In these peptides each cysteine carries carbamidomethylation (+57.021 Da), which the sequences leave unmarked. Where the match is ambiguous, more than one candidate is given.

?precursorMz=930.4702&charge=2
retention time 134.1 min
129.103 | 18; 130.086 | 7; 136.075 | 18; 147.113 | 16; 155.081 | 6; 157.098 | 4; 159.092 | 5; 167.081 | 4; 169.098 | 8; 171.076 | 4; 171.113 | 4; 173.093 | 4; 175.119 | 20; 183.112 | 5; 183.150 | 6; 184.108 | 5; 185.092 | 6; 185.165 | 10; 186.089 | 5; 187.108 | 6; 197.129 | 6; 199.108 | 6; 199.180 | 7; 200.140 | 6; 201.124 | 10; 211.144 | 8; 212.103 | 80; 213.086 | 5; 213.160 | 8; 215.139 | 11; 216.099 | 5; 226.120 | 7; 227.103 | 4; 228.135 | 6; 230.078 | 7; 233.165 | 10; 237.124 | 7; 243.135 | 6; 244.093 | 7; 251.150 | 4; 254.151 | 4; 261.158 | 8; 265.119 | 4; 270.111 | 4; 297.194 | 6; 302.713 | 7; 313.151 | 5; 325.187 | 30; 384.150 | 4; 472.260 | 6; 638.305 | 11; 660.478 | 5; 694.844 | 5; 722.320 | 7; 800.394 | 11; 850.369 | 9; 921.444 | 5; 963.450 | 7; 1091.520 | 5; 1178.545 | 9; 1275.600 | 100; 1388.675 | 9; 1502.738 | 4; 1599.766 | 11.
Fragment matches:
175.119	y1 +R
850.369	y7
963.450	y8 +I
1091.520	y9 +Q
1178.545	y10 +S
1275.600	y11 +P
638.305	y11^2
1388.675	y12 +L
694.844	y12^2
1502.738	y13 +N
1599.766	y14 +P
800.394	y14^2
261.158	b2 +LF
472.260	b4 +PN
233.165	a2
313.151	int PSQ
325.187	int PNL
Call: LFPNLPSQIQ(+0.98)CSEAVR (tentative)

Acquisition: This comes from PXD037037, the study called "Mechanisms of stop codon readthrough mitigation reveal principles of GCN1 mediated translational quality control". Species listed for the study: Caenorhabditis elegans and Homo sapiens. Enzymatic digestion was performed using trypsin. Spectra from Q Exactive HF, fragmentation method HCD.